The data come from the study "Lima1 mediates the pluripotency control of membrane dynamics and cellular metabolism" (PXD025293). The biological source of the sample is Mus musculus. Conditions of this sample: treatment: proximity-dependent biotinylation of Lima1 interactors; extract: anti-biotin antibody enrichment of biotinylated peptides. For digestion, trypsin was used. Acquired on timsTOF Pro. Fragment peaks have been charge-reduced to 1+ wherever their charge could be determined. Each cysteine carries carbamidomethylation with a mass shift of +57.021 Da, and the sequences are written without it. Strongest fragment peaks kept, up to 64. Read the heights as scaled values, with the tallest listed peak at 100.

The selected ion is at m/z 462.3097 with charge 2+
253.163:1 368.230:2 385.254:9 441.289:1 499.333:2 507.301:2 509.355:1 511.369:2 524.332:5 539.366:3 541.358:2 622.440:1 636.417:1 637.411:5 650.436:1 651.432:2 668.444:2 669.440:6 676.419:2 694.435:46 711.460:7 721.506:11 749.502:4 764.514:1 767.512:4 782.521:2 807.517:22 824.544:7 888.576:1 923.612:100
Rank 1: VLGIRPIR
P(correct): 99%
Monoisotopic mass: 922.6076 Da; Explained intensity: 88%; Source protein: Regulator of nonsense transcripts 1 (Upf1, Q9EPU0); Termini: one end was not made by the enzyme
Peak assignments: 923.612: precursor, 694.435: y6-NH3, 807.517: y7-NH3, 721.506: a7, 385.254: y3, 711.460: y6, 824.544: y7, 637.411: y5-NH3, 524.332: y4-NH3, 749.502: b7, 539.366: b5, 368.230: y3-NH3, 511.369: a5, 541.358: y4, 636.417: b6